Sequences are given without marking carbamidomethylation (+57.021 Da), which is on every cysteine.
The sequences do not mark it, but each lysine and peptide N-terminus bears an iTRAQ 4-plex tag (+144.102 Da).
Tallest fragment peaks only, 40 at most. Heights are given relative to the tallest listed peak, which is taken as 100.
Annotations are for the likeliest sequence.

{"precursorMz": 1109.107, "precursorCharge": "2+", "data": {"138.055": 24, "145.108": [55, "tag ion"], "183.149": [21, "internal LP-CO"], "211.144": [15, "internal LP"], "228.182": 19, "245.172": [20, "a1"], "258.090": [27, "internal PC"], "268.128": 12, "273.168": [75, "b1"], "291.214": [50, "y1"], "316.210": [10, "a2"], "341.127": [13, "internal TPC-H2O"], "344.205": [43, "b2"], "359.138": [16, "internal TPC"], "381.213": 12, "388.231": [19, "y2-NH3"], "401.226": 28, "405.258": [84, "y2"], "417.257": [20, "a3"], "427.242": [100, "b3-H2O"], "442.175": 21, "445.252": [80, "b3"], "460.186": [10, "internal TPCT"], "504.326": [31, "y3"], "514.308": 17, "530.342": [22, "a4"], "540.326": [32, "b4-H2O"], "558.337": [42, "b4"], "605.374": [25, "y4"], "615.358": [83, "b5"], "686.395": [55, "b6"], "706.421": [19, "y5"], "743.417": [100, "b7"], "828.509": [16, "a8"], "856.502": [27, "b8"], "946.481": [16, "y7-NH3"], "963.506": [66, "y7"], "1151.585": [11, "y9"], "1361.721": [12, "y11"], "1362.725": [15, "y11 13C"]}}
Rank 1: QATLGAGLPISTPCTTVNK
How sure: 99%
Modified residues: only the fixed ones
Elemental formula: C90[13C]6H165N25[15N]2O30S
Calculated mass: 2216.2078 Da
Intensity explained: 90%
Backbone bonds with an ion: 15 of 18
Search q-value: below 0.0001
Protein match: Acetyl-CoA acetyltransferase, mitochondrial (Acat1, Q8QZT1)
Taxon: Mus musculus
Order not shown by the fragments: P9-I10, S11-T12, P13-C14

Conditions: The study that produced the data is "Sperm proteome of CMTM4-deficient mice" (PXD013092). The sample was taken from Mus musculus. Sample details: material: sperm; itraq mix: Cmtm4 knockout and wild type. Enzyme: trypsin. Instrument of acquisition: Q Exactive.